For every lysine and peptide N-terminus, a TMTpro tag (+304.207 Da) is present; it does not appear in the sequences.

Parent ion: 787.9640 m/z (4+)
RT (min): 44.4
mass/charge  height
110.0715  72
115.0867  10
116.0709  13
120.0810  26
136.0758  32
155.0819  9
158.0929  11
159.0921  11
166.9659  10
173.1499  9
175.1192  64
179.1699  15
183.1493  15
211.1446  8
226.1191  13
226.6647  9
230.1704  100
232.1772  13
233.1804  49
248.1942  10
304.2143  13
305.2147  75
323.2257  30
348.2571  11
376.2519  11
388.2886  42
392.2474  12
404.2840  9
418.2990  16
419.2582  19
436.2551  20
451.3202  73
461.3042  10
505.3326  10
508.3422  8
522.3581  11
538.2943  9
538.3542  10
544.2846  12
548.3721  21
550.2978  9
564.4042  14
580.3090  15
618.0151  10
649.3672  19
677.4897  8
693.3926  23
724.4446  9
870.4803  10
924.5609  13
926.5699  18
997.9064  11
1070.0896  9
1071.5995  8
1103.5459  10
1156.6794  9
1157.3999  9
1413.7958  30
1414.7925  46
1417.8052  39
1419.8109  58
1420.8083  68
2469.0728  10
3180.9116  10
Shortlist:
1) SMGLPTSDEQKKQEILK, fairly high, 90%
Formula: C114[13C]28H242N26[15N]8O41S; Calculated monoisotopic mass: 3147.8320 Da; Intensity explained: 16%; Bond coverage: 7 of 16; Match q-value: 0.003; Organism: Homo sapiens
Interpreted peaks: [(305.2147, "intact tag"), (392.2474, "b1+"), (451.3202, "y1+"), (564.4042, "y2+"), (580.3090, "b3+"), (677.4897, "y3+"), (693.3926, "b4+"), (724.4446, "y10+++")]

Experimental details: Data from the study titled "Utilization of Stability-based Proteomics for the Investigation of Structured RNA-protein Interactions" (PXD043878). The sample material stems from Homo sapiens. Sample details: strain: LNCaP; material: nuclear lysate. Digestion of the proteins employed trypsin. Precursors were fragmented using HCD; instrument: Orbitrap Exploris 480.